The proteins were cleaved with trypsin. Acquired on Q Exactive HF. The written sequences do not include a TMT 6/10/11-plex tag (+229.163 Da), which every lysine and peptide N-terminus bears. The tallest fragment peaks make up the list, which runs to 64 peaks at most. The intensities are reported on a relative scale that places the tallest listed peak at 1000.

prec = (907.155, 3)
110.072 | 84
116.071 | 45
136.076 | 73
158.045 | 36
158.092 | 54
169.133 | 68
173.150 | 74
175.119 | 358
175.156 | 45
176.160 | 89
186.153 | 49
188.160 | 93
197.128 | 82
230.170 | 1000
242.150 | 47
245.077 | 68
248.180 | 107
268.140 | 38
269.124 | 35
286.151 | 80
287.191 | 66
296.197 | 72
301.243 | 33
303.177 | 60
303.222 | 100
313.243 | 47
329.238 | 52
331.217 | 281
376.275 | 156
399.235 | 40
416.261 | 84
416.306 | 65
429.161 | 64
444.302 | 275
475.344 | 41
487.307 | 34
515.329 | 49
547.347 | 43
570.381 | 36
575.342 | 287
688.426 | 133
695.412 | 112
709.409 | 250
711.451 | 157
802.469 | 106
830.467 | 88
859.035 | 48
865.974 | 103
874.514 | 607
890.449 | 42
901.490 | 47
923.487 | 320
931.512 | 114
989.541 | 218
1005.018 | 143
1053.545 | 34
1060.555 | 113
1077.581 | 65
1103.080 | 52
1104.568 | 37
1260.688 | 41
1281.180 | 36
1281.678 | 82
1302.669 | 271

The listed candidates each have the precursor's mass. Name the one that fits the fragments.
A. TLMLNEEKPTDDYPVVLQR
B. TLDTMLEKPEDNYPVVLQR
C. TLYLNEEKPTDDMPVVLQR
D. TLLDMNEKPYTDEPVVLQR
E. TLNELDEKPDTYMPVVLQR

(A)
Matched b and y ions: 23 for A, 12 for B, 10 for C, 10 for D and 10 for E.

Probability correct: 0.99
Ions assigned: immonium Y (136.08), y1-17 (158.09), int(PV-28) (169.13), y1 (175.12), int(PV) (197.13), cleaved tag (230.17), int(LQ) (242.15), y2-17 (286.15), int(PVV) (296.20), y2 (303.18), a1 (303.22), b1 (331.22), y3-17 (399.24), y3 (416.26), a2 (416.31), int(PTDD) (429.16), b2 (444.30), int(EK) (487.31), y4 (515.33), a3 (547.35), b3 (575.34), b4 (688.43), b8^2 (709.41), y6 (711.45), b5 (802.47), y12^2 (830.47), b11^2 (865.97), y7 (874.51), precursor-17^3 (901.49), b12^2 (923.49), b6 (931.51), y8 (989.54), b13^2 (1005.02), b14^2 (1053.55), b7 (1060.56), b15^2 (1103.08), y9 (1104.57), y11 (1302.67)